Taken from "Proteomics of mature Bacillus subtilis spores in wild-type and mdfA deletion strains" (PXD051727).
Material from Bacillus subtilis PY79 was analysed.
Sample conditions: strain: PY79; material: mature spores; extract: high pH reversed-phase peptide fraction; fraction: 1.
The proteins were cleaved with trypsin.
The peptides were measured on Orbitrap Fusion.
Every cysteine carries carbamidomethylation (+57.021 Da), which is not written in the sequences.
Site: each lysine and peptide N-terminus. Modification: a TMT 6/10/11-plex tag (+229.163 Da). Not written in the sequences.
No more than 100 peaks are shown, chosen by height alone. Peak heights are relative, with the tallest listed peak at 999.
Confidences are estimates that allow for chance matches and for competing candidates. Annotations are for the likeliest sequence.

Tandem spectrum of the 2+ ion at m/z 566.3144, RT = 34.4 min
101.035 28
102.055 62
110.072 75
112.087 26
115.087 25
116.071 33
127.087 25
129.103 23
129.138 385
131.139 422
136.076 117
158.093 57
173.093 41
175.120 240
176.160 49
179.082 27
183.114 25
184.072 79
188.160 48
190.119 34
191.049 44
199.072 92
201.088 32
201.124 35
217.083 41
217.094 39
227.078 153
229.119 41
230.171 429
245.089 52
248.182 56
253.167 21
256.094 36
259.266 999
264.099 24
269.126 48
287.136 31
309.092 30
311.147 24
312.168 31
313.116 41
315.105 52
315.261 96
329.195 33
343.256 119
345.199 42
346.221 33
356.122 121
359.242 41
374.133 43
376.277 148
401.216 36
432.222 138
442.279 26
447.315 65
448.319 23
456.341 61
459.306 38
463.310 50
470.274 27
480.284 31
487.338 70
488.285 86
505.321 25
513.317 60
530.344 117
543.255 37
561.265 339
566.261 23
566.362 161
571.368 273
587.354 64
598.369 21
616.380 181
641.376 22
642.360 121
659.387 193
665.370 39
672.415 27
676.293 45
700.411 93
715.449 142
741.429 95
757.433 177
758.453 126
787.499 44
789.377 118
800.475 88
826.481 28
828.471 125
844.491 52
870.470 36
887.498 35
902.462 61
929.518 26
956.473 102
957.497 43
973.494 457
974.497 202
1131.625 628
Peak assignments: 175.120 y_1, 432.222 y_4, 561.265 y_5, 676.293 y_6, 789.377 y_7, 343.256 b_1, 456.341 b_2, 571.368 b_3, 700.411 b_4, 757.433 b_5, 828.471 b_6, 158.093 y_1-NH3, 287.136 y_2-NH3, 543.255 y_5-H2O, 315.261 a_1, 672.415 a_4, 800.475 a_6, 1131.625 prec, 102.055 Imm-E, 112.087 Imm-R-NH3, 230.171 cleaved tag, 129.138 tag reporter, 131.139 tag reporter
Sequence: ILDEGAER
Confidence in the match: near certain, 99%
Modifications: only the fixed ones; Molecular formula: C45[13C]4H83N12[15N]O17; Mass error: +0.7 ppm; Explained intensity: 40%; Cleavages seen: 7 of 7; Measured neutral mass: 1130.614 Da; Stretches of unproven order: none